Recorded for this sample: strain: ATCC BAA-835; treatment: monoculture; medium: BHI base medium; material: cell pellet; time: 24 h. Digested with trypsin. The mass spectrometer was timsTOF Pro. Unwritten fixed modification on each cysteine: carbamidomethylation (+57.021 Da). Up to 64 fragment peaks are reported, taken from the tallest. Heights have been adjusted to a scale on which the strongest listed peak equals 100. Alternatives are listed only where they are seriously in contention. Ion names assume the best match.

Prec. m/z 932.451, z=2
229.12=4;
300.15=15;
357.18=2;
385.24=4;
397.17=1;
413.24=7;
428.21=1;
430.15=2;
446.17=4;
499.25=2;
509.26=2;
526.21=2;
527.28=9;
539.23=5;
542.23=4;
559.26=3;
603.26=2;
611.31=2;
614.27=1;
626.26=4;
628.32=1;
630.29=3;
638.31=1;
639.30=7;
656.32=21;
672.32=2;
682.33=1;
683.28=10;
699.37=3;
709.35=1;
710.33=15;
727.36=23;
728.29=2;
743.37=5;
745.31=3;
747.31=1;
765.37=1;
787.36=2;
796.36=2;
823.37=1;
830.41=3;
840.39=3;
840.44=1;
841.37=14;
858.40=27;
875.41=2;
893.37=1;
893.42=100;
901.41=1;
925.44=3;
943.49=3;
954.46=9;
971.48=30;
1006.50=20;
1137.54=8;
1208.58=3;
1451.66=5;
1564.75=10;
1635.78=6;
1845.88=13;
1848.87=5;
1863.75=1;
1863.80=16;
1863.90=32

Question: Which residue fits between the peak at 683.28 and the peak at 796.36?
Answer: gap=113.08; residue=leucine or isoleucine (L/I); residue mass=113.08

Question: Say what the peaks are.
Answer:
  539.23 y4
  626.26 y5
  683.28 y6
  796.36 y7
  893.42 y8
  1006.50 y9
  1137.54 y10
  1208.58 y11
  1451.66 y13
  1564.75 y14
  1635.78 y15
  229.12 b2
  300.15 b3
  413.24 b4
  527.28 b5
  656.32 b6
  727.36 b7
  858.40 b8
  971.48 b9
  875.41 y8-H2O
  638.31 b6-H2O
  639.30 b6-NH3
  709.35 b7-H2O
  710.33 b7-NH3
  840.39 b8-H2O
  841.37 b8-NH3
  954.46 b9-NH3
  385.24 a4
  699.37 a7
  830.41 a8
  943.49 a9
  1863.90 precursor
  428.21 internal-ALNE
  446.17 internal-NEAM

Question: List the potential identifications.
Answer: DLALNEAMIPLGSCTMK (prob. 0.99)

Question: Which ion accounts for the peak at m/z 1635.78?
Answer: m/z: 1635.78 | Ion: y15 | Description: the last 15 residues (ALNEAMIPLGSCTMK), charge 1+